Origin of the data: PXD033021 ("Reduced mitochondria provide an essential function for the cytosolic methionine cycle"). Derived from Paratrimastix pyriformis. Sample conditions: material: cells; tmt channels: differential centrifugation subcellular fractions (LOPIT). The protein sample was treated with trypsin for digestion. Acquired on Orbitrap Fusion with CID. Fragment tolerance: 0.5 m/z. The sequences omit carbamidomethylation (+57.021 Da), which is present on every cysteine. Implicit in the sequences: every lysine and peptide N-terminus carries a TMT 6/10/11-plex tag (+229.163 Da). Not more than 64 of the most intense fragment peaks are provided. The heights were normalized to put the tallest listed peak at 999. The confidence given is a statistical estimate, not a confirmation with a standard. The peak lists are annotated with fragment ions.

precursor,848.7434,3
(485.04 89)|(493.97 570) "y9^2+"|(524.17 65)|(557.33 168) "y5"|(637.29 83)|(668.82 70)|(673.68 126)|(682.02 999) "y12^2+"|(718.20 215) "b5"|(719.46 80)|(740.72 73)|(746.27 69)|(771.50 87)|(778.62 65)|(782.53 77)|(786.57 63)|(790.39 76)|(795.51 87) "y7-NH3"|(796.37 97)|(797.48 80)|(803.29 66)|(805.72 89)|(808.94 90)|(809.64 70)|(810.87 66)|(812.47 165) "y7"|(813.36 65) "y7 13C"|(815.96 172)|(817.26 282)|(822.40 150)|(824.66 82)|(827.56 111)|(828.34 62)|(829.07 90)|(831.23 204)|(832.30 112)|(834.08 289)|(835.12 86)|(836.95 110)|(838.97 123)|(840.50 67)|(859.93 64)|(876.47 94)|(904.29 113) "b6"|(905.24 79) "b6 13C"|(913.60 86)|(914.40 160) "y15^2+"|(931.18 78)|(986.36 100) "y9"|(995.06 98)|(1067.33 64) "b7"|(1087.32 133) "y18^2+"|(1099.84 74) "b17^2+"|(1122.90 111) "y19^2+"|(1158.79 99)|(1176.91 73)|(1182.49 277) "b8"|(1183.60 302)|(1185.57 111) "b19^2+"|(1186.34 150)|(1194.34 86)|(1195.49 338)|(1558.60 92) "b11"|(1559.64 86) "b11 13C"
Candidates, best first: {"AACGEWYDFNDSSVRPITAR": "confident"}
Mods: only the fixed ones; Share of listed intensity explained: 42%; Protein: Ubiquitin carboxyl-terminal hydrolase 7 (PAPYR_10420, A0ABQ8UAX6); Species: Paratrimastix pyriformis; Precursor neutral mass: 2543.208 Da